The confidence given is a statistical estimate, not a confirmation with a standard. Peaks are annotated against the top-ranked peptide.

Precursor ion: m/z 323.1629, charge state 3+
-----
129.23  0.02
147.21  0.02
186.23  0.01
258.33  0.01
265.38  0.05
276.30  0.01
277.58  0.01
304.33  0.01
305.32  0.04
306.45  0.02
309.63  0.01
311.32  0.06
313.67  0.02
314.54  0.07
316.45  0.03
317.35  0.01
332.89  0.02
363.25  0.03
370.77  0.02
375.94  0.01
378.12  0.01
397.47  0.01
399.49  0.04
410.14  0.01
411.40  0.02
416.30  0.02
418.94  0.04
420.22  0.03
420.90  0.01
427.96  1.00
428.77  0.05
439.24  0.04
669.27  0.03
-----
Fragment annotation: b5++ = 265.38; y6++ = 399.49; b7++ = 411.40; y7++ = 427.96; y3 = 439.24; y5 = 669.27
Sequence: IGKDDYEK
Confidence: 99%
Formula: C42H66N10O16 | Theoretical neutral mass: 966.4658 Da | Precursor mass error: +1.1 ppm | Share of listed intensity explained: 65% | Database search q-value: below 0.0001 | Neutral mass: 966.467 Da | Residues whose order the peaks leave open: Y6-E7

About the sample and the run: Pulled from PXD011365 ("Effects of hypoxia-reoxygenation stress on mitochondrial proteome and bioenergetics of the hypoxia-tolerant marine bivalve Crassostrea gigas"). Sample organism: Magallana gigas. The sample: material: gill mitochondria; extract: phosphoprotein-enriched mitochondrial proteins. Cleaved with trypsin. Low-resolution MS/MS; allow 0.5 m/z on fragment masses.